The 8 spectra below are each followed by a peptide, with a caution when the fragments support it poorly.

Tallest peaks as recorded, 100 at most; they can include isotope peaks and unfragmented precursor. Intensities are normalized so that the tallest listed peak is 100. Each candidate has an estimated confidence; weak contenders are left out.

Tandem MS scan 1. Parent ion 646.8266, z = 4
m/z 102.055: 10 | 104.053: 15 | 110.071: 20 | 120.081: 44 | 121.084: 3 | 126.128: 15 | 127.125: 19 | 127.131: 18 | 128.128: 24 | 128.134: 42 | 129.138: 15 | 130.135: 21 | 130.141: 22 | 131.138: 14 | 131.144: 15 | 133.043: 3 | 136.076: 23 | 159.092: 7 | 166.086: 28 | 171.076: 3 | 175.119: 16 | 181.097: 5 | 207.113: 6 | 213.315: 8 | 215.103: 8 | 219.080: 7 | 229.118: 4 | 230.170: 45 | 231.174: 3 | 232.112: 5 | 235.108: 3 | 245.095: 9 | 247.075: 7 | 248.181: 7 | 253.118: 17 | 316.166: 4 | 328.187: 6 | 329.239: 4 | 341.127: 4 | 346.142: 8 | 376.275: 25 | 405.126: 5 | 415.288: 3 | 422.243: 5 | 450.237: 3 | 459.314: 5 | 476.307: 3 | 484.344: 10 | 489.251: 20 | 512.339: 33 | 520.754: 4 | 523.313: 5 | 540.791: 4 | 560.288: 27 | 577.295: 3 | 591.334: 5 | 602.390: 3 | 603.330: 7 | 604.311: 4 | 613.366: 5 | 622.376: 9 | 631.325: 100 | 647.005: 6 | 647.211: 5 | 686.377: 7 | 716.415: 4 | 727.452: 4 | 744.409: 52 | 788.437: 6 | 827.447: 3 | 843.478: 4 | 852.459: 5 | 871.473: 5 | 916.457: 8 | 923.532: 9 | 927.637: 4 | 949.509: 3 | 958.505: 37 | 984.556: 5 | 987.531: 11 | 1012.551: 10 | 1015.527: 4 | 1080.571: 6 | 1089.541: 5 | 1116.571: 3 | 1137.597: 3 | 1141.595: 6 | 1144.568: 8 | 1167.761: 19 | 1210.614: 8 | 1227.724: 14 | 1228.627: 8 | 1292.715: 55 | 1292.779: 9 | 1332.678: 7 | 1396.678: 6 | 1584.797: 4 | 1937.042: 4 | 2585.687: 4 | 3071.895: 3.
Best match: [+229.1629]-SGDAAIVDMVP[+15.9949]GK[+229.1629]PMC[+57.0215]VESF
Certainty: high
Could also be: [+229.1629]-SGDAAIVDMVPGK[+229.1629]PM[+15.9949]C[+57.0215]VESF, very low; [+229.1629]-SGDAAIVDMVPGK[+229.1629]P[+15.9949]MC[+57.0215]VESF, very low
Explained intensity: 58%; Cleavages seen: 10 of 19
Matched peaks, taking the likeliest candidate: 166.09 y1, 253.12 y2, 1396.68 y10, 489.25 b3, 560.29 b4, 631.33 b5, 744.41 b6, 843.48 b7, 958.51 b8, 1089.54 b9, 235.11 y2-H2O, 603.33 a5, 716.42 a6, 328.19 int. IVD, 346.14 int. VDM, 512.34 int. GK[+229.1629]P, 916.46 int. P[+15.9949]GK[+229.1629]PMC[+57.0215], 102.06 imm(E), 104.05 imm(M), 120.08 imm(F), 133.04 imm(C(cam)), 230.17 cleaved tag, 126.13 tag reporter, 127.13 tag reporter, 127.13 tag reporter, 128.13 tag reporter, 128.13 tag reporter, 129.14 tag reporter, 130.14 tag reporter, 130.14 tag reporter, 131.14 tag reporter, 131.14 tag reporter, 121.08 imm(F) isotope, 231.17 cleaved tag isotope

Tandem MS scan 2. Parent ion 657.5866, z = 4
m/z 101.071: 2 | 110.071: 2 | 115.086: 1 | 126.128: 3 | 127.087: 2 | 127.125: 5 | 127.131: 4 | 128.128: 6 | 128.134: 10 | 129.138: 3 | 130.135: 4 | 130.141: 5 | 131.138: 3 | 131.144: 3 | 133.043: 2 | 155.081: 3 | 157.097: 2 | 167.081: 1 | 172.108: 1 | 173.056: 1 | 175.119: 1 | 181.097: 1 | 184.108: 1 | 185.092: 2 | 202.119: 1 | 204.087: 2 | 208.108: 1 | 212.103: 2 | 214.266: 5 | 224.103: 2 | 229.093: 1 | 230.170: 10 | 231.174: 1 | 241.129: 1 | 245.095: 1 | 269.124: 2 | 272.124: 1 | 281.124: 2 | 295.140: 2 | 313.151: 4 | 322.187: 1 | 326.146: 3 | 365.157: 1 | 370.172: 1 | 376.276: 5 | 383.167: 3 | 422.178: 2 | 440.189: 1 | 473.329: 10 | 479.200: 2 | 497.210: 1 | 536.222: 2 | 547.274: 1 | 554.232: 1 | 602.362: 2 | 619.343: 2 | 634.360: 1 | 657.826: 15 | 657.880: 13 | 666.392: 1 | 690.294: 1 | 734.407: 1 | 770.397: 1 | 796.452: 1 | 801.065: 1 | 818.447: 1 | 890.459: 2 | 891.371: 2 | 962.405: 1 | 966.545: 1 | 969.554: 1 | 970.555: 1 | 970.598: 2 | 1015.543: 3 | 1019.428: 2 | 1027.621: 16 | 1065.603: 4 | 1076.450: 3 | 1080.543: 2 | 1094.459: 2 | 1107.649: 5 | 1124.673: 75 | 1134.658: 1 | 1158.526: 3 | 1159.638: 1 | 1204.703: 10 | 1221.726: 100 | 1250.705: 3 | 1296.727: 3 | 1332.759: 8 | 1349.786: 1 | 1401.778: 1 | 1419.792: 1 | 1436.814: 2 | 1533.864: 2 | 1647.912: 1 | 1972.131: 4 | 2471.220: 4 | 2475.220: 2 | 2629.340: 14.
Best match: GGGGPGGGGPGGGSAGGPSQPPGGGGPGIRK[+229.1629]
Certainty: high
Explained intensity: 72%; Cleavages seen: 15 of 30; Organism: Homo sapiens
Matched peaks: 376.28 y1, 970.60 y8, 1027.62 y9, 1124.67 y10, 1221.73 y11, 1349.79 y12, 1436.81 y13, 1533.86 y14, 1647.91 y16, 229.09 b4, 326.15 b5, 383.17 b6, 440.19 b7, 497.21 b8, 554.23 b9, 1094.46 b17, 1107.65 y10-NH3, 1204.70 y11-NH3, 1332.76 y12-NH3, 1419.79 y13-NH3, 365.16 b6-H2O, 422.18 b7-H2O, 479.20 b8-H2O, 536.22 b9-H2O, 690.29 b11-H2O, 891.37 b14-H2O, 962.41 b15-H2O, 1019.43 b16-H2O, 1076.45 b17-H2O, 127.09 int. GP-CO, 155.08 int. GP, 157.10 int. PS-CO, 167.08 int. PS-H2O, 185.09 int. PS, 212.10 int. GGP, 269.12 int. GGGP, 295.14 int. PSQ-H2O, 313.15 int. PSQ, 370.17 int. GPSQ, 101.07 imm(Q), 230.17 cleaved tag, 126.13 tag reporter, 127.13 tag reporter, 127.13 tag reporter, 128.13 tag reporter, 128.13 tag reporter, 129.14 tag reporter, 130.14 tag reporter, 130.14 tag reporter, 131.14 tag reporter, 131.14 tag reporter, 231.17 cleaved tag isotope

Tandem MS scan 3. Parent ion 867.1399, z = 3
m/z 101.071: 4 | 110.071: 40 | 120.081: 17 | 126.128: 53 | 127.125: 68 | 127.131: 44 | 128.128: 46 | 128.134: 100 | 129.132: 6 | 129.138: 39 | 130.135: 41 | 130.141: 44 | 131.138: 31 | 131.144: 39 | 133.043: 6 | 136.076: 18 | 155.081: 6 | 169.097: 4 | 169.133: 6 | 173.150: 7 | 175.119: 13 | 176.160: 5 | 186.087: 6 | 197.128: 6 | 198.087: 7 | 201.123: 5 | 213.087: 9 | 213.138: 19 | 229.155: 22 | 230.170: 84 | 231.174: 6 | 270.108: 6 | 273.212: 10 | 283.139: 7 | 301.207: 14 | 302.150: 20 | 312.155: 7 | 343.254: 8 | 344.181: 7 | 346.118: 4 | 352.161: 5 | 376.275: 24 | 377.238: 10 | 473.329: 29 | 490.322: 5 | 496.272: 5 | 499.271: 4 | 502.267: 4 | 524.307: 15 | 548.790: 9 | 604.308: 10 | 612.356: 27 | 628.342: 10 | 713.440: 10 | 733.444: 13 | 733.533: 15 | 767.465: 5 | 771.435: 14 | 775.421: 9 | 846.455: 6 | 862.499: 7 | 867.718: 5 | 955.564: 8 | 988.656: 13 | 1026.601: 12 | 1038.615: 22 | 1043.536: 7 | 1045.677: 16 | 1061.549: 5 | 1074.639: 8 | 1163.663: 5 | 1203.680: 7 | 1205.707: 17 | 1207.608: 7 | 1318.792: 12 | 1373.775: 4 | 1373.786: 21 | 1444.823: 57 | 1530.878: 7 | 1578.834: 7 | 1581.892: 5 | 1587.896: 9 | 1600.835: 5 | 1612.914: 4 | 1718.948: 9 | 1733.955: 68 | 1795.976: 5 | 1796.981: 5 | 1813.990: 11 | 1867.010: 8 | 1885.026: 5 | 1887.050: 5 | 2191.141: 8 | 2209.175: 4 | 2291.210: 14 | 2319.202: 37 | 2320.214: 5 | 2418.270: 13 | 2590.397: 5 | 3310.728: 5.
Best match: [+229.1629]-ALLADIEAHYQDPSLPYPK[+229.1629]
Certainty: moderate
Matched peaks: 376.28 y1, 473.33 y2, 733.44 y4, 301.21 b1, 713.44 b5, 955.56 b7, 1026.60 b8, 1163.66 b9, 628.34 y9-H2O²⁺, 273.21 a1, 101.07 imm(Q), 110.07 imm(H), 136.08 imm(Y), 230.17 cleaved tag, 126.13 tag reporter, 127.13 tag reporter, 127.13 tag reporter, 128.13 tag reporter, 128.13 tag reporter, 129.13 tag reporter, 129.14 tag reporter, 130.14 tag reporter, 130.14 tag reporter, 131.14 tag reporter, 131.14 tag reporter, 231.17 cleaved tag isotope

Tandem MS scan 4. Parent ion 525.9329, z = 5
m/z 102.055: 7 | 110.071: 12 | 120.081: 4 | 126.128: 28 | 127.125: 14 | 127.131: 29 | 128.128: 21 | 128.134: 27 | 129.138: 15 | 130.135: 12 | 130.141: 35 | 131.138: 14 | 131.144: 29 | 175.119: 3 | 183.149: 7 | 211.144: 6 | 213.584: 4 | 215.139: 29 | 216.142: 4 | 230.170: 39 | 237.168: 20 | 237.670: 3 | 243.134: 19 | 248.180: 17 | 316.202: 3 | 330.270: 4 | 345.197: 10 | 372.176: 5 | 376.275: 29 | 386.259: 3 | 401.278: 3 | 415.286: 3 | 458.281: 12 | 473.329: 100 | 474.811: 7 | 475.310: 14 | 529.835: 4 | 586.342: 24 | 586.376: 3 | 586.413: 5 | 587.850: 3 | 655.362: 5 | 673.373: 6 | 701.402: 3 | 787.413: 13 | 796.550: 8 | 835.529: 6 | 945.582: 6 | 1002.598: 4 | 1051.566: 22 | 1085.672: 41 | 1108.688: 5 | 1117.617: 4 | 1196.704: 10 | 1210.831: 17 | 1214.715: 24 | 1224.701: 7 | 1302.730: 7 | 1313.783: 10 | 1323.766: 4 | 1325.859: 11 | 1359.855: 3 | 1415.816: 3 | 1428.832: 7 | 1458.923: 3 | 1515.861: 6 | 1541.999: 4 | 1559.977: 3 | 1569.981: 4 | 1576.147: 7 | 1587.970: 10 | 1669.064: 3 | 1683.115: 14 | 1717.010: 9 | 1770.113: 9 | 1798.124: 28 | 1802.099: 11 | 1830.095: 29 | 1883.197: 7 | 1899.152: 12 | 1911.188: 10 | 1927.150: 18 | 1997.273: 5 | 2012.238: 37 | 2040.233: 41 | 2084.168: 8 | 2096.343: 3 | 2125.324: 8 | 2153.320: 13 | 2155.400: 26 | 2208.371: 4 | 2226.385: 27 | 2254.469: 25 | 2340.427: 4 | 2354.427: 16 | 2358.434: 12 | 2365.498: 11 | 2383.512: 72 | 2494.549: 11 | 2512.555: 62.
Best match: LEEVK[+229.1629]DK[+229.1629]DGK[+229.1629]PLLPK[+229.1629]
Certainty: very high
Explained intensity: 66%; Cleavages seen: 12 of 14; Organism: Homo sapiens
Matched peaks: 376.28 y1, 473.33 y2, 237.17 y2²⁺, 586.41 y3, 796.55 y5, 1210.83 y7, 1325.86 y8, 1683.12 y9, 2155.40 y11, 2254.47 y12, 2383.51 y13, 2512.56 y14, 243.13 b2, 372.18 b3, 1415.82 b8, 1830.10 b10, 1927.15 b11, 2040.23 b12, 2153.32 b13, 2365.50 y13-H2O, 2494.55 y14-H2O, 215.14 a2, 1802.10 a10, 1899.15 a11, 2012.24 a12, 2125.32 a13, 183.15 int. PL-CO, 211.14 int. PL, 415.29 int. GK[+229.1629], 586.38 int. EVK[+229.1629], 701.40 int. EVK[+229.1629]D, 945.58 int. K[+229.1629]DK[+229.1629]D, 102.06 imm(E), 230.17 cleaved tag, 126.13 tag reporter, 127.13 tag reporter, 127.13 tag reporter, 128.13 tag reporter, 128.13 tag reporter, 129.14 tag reporter, 130.14 tag reporter, 130.14 tag reporter, 131.14 tag reporter, 131.14 tag reporter, 216.14 a2 isotope, 237.67 y2²⁺ isotope

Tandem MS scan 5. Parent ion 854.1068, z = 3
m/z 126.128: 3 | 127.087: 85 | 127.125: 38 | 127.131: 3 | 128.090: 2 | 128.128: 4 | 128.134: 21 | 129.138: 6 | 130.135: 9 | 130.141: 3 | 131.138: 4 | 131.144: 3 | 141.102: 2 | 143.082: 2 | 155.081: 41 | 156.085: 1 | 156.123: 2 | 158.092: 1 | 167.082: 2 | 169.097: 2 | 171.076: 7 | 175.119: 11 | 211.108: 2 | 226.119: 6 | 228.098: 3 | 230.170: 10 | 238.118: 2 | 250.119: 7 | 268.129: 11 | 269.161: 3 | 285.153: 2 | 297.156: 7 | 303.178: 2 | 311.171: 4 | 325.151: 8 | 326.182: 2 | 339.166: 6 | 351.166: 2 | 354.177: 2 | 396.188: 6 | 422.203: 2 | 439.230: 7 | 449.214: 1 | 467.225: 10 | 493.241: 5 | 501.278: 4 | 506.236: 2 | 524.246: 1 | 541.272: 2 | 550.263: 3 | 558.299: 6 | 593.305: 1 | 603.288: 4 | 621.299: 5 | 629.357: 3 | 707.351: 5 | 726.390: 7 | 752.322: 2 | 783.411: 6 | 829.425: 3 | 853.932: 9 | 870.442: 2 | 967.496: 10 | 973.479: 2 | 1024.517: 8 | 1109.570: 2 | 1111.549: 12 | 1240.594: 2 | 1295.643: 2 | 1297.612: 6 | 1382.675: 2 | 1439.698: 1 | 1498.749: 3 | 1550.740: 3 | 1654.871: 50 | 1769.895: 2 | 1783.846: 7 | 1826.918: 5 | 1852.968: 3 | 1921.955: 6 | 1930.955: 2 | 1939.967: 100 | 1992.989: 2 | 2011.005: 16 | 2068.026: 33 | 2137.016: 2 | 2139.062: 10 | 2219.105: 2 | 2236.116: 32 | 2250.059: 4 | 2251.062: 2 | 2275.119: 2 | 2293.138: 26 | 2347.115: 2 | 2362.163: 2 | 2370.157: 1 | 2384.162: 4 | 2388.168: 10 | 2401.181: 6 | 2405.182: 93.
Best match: none found

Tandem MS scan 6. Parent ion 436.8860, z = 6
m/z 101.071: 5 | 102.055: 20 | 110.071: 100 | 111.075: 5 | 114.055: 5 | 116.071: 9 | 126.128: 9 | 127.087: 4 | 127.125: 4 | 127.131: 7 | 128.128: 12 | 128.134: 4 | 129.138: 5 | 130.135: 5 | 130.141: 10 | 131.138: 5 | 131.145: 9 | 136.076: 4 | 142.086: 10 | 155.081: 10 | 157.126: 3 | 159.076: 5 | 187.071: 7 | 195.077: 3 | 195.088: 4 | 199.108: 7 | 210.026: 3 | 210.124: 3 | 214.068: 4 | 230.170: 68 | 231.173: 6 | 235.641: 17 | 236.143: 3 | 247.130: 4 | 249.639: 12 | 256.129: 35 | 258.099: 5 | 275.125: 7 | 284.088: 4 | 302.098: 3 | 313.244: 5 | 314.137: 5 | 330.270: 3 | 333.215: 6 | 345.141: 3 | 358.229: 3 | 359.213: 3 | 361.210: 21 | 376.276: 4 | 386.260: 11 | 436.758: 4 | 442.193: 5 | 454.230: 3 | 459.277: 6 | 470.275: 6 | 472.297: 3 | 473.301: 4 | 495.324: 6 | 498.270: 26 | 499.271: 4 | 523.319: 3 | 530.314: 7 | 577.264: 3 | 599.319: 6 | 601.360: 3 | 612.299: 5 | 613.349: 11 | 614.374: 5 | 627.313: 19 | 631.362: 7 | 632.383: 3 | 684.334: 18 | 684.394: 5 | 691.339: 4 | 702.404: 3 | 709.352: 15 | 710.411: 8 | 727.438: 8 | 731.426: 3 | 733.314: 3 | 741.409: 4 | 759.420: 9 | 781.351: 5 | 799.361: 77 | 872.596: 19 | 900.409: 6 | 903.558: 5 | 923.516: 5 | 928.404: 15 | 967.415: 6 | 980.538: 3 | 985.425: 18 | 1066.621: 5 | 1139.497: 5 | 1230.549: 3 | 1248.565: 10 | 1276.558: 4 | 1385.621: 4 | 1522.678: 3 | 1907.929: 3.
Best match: [+229.1629]-MHEGDEGPGHHHK[+229.1629]PGLGEGT[-18.0106]P
Certainty: high
Explained intensity: 74%; Cleavages seen: 15 of 20; Organism: Homo sapiens
Matched peaks: 116.07 y1, 199.11 y2, 256.13 y3, 442.19 y5, 612.30 y7, 709.35 y8, 361.21 b1, 498.27 b2, 249.64 b2²⁺, 627.31 b3, 684.33 b4, 799.36 b5, 928.40 b6, 985.43 b7, 1139.50 b9, 1276.56 b10, 1907.93 b13, 691.34 y8-H2O, 781.35 b5-H2O, 967.42 b7-H2O, 333.22 a1, 470.28 a2, 599.32 a3, 900.41 a6, 1248.57 a10, 127.09 int. GP-CO, 155.08 int. GP, 159.08 int. EG-CO, 187.07 int. EG, 195.09 int. GH, 247.13 int. HH-CO, 275.13 int. HH, 284.09 int. EGD-H2O, 302.10 int. EGD, 454.23 int. PGLGE, 495.32 int. HK[+229.1629], 632.38 int. HHK[+229.1629], 923.52 int. PGHHHK[+229.1629], 102.06 imm(E), 110.07 imm(H), 230.17 cleaved tag, 126.13 tag reporter, 127.13 tag reporter, 127.13 tag reporter, 128.13 tag reporter, 128.13 tag reporter, 129.14 tag reporter, 130.14 tag reporter, 130.14 tag reporter, 131.14 tag reporter, 131.15 tag reporter, 111.08 imm(H) isotope, 231.17 cleaved tag isotope, 499.27 b2 isotope

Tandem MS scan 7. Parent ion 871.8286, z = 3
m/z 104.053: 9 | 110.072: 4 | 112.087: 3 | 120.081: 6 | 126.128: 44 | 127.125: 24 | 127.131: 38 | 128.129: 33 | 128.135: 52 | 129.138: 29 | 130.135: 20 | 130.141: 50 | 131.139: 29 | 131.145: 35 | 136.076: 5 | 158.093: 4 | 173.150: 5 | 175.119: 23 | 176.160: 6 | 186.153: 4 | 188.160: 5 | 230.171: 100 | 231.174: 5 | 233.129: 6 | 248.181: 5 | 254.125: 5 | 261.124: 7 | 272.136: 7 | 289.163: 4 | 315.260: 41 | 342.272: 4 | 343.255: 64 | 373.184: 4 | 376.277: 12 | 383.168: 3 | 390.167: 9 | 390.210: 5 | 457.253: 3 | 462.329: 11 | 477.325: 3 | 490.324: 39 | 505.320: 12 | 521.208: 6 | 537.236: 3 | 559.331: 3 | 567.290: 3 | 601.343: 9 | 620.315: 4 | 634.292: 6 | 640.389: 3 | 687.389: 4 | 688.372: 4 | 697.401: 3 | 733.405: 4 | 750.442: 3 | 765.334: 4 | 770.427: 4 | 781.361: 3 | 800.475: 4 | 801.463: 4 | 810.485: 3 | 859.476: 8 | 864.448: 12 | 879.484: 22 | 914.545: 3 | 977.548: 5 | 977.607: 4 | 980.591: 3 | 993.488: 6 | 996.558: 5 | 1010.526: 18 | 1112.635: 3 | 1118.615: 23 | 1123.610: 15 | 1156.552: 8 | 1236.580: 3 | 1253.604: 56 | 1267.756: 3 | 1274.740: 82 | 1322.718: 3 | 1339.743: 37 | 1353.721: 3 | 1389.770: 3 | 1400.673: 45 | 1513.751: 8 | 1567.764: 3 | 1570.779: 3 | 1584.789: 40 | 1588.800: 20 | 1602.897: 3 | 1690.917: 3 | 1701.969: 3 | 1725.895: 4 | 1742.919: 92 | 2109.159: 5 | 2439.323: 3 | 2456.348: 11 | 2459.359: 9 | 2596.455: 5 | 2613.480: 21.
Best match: NRELAILLGMLDPAEK[+229.1629]DEK[+229.1629]
Certainty: very high
Explained intensity: 46%; Cleavages seen: 9 of 18; Organism: Homo sapiens
Matched peaks: 376.28 y1, 505.32 y2, 977.61 y4, 1274.74 y7, 1389.77 y8, 1690.92 y11, 697.40 b6, 810.49 b7, 980.59 b9, 1339.74 b12, 2109.16 b17, 254.13 b2-NH3, 383.17 b3-NH3, 567.29 b5-NH3, 1322.72 b12-NH3, 2613.48 precursor, 104.05 imm(M), 112.09 imm(R-NH3), 230.17 cleaved tag, 126.13 tag reporter, 127.13 tag reporter, 127.13 tag reporter, 128.13 tag reporter, 128.14 tag reporter, 129.14 tag reporter, 130.14 tag reporter, 130.14 tag reporter, 131.14 tag reporter, 131.15 tag reporter, 231.17 cleaved tag isotope

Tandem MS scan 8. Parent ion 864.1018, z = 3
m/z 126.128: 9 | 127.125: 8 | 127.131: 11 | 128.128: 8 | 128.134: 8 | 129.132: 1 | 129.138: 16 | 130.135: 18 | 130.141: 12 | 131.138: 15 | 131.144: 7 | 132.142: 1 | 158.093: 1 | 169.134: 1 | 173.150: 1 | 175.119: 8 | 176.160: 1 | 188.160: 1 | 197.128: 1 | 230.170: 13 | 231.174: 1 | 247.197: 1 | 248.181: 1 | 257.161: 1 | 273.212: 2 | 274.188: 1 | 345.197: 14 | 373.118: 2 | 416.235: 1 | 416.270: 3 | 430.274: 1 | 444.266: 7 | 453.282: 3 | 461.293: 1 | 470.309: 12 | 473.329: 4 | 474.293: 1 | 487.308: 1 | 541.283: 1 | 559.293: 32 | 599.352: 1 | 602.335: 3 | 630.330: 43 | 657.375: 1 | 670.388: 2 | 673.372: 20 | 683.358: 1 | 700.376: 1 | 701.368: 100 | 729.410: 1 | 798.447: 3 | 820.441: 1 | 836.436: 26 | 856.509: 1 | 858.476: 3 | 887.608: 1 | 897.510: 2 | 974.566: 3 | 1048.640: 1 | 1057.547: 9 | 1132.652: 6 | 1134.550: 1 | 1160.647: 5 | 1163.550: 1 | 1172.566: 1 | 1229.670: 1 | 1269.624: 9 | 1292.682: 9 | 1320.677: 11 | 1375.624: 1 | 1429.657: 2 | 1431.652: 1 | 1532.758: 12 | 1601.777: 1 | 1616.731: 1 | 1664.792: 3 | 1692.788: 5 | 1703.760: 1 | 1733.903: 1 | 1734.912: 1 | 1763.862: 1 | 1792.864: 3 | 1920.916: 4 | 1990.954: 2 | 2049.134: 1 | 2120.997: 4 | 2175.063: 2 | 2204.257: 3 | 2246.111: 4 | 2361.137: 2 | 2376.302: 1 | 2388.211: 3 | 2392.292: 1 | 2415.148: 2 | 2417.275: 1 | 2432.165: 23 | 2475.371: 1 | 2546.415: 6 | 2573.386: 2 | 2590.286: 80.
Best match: [+229.1629]-DAGGK[+229.1629]SWC[+57.0215]PDC[+57.0215]VQAEPVVR picked at isotope +1
Certainty: very high
Explained intensity: 39%; Cleavages seen: 15 of 18; Organism: Homo sapiens
Matched peaks: 175.12 y1, 274.19 y2, 470.31 y4, 599.35 y5, 670.39 y6, 798.45 y7, 897.51 y8, 1057.55 y9, 1172.57 y10, 1269.62 y11, 1429.66 y12, 345.20 b1, 416.24 b2, 444.27 b5²⁺, 974.57 b6, 1160.65 b7, 1320.68 b8, 1532.76 b10, 1692.79 b11, 1990.95 b14, 158.09 y1-NH3, 257.16 y2-NH3, 453.28 y4-NH3, 1132.65 a7, 1292.68 a8, 1664.79 a11, 373.12 int. C[+57.0215]PD, 230.17 cleaved tag, 126.13 tag reporter, 127.13 tag reporter, 127.13 tag reporter, 128.13 tag reporter, 128.13 tag reporter, 129.13 tag reporter, 129.14 tag reporter, 130.14 tag reporter, 130.14 tag reporter, 131.14 tag reporter, 131.14 tag reporter, 132.14 tag reporter isotope, 231.17 cleaved tag isotope

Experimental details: Sample origin: Homo sapiens. The digestion used trypsin. Data were collected on Q Exactive HF-X. Peaks come from MaxQuant's processed lists, in which most multiply charged fragments are given as 1+.